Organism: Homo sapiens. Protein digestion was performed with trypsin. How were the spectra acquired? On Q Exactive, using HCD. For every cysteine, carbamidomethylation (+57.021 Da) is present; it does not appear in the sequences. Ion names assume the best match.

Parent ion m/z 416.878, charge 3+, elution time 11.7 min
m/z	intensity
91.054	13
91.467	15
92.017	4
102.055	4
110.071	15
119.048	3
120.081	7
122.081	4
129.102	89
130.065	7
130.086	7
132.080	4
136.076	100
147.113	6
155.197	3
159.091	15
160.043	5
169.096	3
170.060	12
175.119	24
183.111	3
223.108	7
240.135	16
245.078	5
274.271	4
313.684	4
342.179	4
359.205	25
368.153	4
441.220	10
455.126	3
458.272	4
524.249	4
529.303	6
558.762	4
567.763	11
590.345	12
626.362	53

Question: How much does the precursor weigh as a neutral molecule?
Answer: Computed: 1247.612 Da. Method: (m/z − 1.00728) × 3.

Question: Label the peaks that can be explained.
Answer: 102.055 is E immonium, 136.076 is Y immonium, 169.096 is internal PA, 175.119 is y1, 223.108 is a2, 245.078 is internal DE, 313.684 is y6^2, 342.179 is y3-NH3, 359.205 is y3, 458.272 is y4, 626.362 is y6

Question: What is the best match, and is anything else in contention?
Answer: YSDEKPAVPSR (almost certain)

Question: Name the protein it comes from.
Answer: Layilin (LAYN, Q6UX15), residues 186 to 196.